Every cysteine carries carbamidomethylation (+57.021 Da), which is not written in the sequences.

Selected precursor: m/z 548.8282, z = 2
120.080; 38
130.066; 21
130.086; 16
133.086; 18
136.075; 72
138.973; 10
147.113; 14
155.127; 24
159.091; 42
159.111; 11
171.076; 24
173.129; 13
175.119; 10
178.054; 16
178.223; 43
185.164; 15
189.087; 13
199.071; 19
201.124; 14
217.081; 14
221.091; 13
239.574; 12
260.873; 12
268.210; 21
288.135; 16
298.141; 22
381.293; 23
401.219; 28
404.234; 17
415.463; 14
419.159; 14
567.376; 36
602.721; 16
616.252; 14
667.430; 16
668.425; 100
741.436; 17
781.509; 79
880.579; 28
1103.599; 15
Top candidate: ESVLTWLLK(+8)
P(correct): 0.99
Modified residues: a heavy SILAC label on K9 | Elemental formula: C46[13C]6H85N9[15N]2O14 | Calculated monoisotopic mass: 1095.6419 Da | Precursor error: -0.1 ppm | Share of listed intensity explained: 48% | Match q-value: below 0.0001 | Protein: Kinesin-like protein KIF14 (KIF14, Q15058) | Residues the ladder does not order: E1-S2
Peak identities:
- 155.127: y1
- 268.210: y2
- 381.293: y3
- 567.376: y4
- 668.425: y5
- 781.509: y6
- 880.579: y7
- 217.081: b2
- 199.071: b2-H2O
- 298.141: b3-H2O
- 189.087: a2
- 288.135: int. TW
- 401.219: int. LTW
- 159.091: immonium W

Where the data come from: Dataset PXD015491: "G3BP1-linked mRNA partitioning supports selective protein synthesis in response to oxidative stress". Taxon: Homo sapiens. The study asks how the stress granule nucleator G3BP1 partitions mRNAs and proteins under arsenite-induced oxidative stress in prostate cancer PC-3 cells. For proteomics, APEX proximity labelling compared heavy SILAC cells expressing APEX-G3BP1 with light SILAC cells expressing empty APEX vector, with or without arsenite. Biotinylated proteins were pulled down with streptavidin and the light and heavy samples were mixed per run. The sample: strain: PC-3; material: cells; extract: streptavidin pull-down of APEX-biotinylated proteins; silac mix: light empty-vector APEX control and heavy APEX-G3BP1. The protein sample was treated with trypsin for digestion. For these measurements the instrument was Orbitrap Fusion Lumos and fragmentation was done by HCD.